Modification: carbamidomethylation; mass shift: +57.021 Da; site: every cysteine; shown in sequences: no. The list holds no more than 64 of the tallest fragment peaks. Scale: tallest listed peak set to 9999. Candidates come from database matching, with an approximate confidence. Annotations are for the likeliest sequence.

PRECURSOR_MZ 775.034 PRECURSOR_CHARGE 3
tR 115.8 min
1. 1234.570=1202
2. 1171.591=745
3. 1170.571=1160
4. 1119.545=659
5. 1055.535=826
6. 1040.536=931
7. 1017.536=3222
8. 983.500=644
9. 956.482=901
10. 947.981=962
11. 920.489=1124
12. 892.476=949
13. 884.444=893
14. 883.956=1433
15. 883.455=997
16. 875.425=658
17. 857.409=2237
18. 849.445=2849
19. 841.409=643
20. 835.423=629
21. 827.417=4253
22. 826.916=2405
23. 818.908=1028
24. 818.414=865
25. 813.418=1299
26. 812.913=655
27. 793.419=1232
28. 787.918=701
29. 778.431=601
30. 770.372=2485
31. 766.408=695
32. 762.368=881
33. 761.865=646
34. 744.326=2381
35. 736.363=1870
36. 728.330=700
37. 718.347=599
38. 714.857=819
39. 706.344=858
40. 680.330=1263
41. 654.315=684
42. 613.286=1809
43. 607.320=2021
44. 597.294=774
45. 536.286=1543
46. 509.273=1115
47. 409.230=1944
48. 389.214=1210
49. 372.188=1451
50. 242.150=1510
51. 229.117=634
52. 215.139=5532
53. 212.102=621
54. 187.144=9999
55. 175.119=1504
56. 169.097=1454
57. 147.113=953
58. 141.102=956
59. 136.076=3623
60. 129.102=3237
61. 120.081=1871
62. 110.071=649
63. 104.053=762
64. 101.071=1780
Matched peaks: 175.119 (y(1) +R), 409.230 (y(3) +PH), 613.286 (y(5) +GM[Oxidation]), 744.326 (y(6) +M), 857.409 (y(7) +I), 956.482 (y(8) +V), 1119.545 (y(9) +Y), 1234.570 (y(10) +D), 215.139 (b(2) +TI), 680.330 (y(6)-CH4SO), 793.419 (y(7)-CH4SO), 892.476 (y(8)-CH4SO), 1170.571 (y(10)-CH4SO), 187.144 (a(2)), 104.053 (imm(M)), 110.071 (imm(H)), 136.076 (imm(Y))
Leading candidate: TIIDMSSANGVDYVIMGM[Oxidation]PHR
Match probability: 60%
Competing matches: TIIDMSSANGVDYVIM[Oxidation]GMPHR - 30%
Positional isomers that this scan does not fully resolve.
Species: Mus musculus

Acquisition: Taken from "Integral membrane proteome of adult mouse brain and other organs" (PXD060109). The sample material stems from Mus musculus. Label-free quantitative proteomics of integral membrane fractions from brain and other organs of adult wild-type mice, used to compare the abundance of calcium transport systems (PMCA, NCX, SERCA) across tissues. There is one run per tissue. The sample: genotype: wild type; material: heart; extract: integral membrane fraction (carbonate-extracted); time: adult. enzyme=trypsin.